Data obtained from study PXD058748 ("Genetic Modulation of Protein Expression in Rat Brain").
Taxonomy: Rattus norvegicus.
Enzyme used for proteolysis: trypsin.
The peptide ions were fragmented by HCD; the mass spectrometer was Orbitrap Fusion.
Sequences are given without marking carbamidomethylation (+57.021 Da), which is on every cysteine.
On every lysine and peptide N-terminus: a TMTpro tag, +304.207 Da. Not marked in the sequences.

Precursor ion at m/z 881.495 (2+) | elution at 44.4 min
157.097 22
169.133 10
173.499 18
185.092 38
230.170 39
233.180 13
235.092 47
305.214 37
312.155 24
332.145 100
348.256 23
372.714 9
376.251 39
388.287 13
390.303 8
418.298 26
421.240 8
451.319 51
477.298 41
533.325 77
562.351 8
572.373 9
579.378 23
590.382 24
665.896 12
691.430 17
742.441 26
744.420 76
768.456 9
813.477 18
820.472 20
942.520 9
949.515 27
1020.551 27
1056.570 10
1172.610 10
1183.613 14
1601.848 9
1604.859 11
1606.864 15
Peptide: ATITEEAYQK, probability 0.99
PTMs: only the fixed ones | Molecular formula: C66[13C]14H130N14[15N]4O25 | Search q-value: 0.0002 | Measured neutral mass: 1760.975 Da | Residues the ladder does not order: none
Peaks accounted for:
157.097 22 unknown
169.133 10 unknown
173.499 18 unknown
185.092 38 unknown
230.170 39 unknown
233.180 13 unknown
235.092 47 unknown
305.214 37 tag ion
312.155 24 unknown
332.145 100 unknown
348.256 23 a1
372.714 9 unknown
376.251 39 b1
388.287 13 unknown
390.303 8 unknown
418.298 26 unknown
421.240 8 unknown
451.319 51 y1
477.298 41 b2
533.325 77 unknown
562.351 8 y2-NH3
572.373 9 b3-H2O
579.378 23 y2
590.382 24 b3
665.896 12 unknown
691.430 17 b4
742.441 26 y3
744.420 76 unknown
768.456 9 unknown
813.477 18 y4
820.472 20 b5
942.520 9 y5
949.515 27 b6
1020.551 27 b7
1056.570 10 unknown
1172.610 10 y7
1183.613 14 b8
1601.848 9 unknown
1604.859 11 unknown
1606.864 15 unknown